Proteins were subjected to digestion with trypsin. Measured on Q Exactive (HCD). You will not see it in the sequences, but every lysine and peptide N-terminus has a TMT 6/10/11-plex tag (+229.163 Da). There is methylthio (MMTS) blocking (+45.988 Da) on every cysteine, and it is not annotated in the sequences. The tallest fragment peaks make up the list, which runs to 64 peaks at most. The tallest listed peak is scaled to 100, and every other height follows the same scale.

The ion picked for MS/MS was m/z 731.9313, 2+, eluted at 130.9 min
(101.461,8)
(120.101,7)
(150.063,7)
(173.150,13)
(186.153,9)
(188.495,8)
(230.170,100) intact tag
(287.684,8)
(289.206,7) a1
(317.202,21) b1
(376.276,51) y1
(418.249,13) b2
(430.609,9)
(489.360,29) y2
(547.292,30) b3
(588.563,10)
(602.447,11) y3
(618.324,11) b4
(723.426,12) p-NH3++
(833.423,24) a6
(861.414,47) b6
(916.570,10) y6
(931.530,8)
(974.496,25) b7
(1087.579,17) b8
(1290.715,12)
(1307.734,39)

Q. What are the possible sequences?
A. STEANELIK
How sure: 0.99
Alternatives: nothing close

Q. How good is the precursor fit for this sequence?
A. theoretical_mz=731.9295; error=+2.5 ppm.

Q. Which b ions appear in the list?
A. b1, b2, b3, b4, b6, b7 and b8.